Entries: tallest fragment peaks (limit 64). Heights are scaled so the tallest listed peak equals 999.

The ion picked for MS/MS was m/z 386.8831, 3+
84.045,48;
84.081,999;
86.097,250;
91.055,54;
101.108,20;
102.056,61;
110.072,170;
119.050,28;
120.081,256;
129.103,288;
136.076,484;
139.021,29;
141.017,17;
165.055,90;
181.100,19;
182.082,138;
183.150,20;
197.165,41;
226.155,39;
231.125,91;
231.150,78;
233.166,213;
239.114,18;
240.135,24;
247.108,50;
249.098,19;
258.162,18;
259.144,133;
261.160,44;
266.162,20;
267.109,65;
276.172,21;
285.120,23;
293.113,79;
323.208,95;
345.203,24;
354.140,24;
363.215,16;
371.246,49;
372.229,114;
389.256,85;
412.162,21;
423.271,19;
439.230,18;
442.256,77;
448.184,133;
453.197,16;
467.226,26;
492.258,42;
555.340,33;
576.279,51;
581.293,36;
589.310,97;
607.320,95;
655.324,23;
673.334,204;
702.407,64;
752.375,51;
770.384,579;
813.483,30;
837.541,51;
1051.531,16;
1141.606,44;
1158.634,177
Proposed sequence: KFLPPKHEY, probability 99%
Modifications: none
Molecular formula: C57H83N13O13
Calculated monoisotopic mass: 1157.6233 Da
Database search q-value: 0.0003
Protein match: Transcriptional regulator ATRX (ATRX, P46100)
Position in protein: 1825-1833
Neutral mass: 1157.627 Da
Assigned peaks: 84.081 [Imm-K-NH3] | 770.384 [y6] | 136.076 [Imm-Y] | 120.081 [Imm-F] | 86.097 [Imm-L/I] | 233.166 [internal-FL-CO] | 673.334 [y5] | 1158.634 [precursor] | 110.072 [Imm-H] | 182.082 [y1] | 259.144 [b2-NH3] | 448.184 [y3] | 372.229 [b3-NH3] | 589.310 [internal-PPKHE] | 323.208 [internal-PPK] | 389.256 [b3] | 293.113 [y2-H2O] | 267.109 [internal-HE] | 102.056 [Imm-E] | 576.279 [y4] | 752.375 [y6-H2O] | 371.246 [b3-H2O] | 84.045 [Imm-E-H2O] | 261.160 [internal-FL] | 492.258 [internal-PKHE] | 226.155 [internal-PK] | 655.324 [y5-H2O] | 276.172 [b2] | 101.108 [a1] | 266.162 [internal-KH] | 249.098 [internal-HE-H2O] | 258.162 [b2-H2O] | 239.114 [internal-HE-CO] | 363.215 [internal-PKH]

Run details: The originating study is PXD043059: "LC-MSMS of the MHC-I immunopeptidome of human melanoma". The origin of the sample is Homo sapiens. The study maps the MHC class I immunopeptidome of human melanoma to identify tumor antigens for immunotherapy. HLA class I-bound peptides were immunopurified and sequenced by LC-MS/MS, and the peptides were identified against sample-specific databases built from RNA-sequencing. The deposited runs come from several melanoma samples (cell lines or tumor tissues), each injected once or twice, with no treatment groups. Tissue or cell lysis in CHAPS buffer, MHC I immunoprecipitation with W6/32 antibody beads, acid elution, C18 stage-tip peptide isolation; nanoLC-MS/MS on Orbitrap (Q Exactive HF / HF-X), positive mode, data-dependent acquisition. Experimental condition: extract: MHC class I immunoprecipitated peptides. Sample preparation did not include digestion with a protease.